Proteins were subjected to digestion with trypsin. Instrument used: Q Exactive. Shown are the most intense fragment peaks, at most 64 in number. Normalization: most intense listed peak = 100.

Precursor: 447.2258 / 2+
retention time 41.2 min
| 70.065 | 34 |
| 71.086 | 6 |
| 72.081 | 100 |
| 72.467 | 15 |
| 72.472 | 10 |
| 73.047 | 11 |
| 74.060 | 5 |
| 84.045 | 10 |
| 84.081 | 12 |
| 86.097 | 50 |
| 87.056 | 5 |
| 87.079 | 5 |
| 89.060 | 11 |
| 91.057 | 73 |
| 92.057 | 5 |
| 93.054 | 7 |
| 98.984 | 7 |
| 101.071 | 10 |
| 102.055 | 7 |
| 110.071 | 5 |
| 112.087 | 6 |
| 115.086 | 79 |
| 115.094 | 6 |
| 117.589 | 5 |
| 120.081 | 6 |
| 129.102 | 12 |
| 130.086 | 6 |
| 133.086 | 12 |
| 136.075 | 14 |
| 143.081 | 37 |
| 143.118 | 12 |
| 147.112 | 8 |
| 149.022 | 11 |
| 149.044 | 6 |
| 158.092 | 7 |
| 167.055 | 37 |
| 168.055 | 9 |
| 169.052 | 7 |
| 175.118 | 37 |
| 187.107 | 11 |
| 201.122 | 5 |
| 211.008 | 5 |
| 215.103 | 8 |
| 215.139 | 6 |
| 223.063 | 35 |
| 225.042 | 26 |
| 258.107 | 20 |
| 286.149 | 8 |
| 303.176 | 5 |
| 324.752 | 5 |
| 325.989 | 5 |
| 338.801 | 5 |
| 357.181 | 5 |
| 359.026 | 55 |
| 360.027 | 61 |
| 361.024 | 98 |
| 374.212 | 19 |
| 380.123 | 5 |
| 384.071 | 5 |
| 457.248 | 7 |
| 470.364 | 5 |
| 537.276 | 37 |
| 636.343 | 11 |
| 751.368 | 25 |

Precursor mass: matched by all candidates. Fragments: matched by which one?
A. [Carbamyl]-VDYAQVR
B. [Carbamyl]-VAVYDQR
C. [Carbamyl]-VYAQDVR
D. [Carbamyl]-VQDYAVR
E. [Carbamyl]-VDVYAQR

E, [Carbamyl]-VDVYAQR. Counting the matched b and y ions gives 5 for A, 4 for B, 3 for C, 3 for D and 8 for E.

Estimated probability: 90%
Marked peaks: 72.08 -> imm(V), 115.09 -> a1, 537.28 -> y4, 175.12 -> y1, 143.08 -> b1, 751.37 -> y6, 258.11 -> b2, 374.21 -> y3, 136.08 -> imm(Y), 636.34 -> y5, 101.07 -> imm(Q), 84.05 -> imm(Q-NH3), 286.15 -> y2-NH3, 158.09 -> y1-NH3, 112.09 -> imm(R-NH3), 303.18 -> y2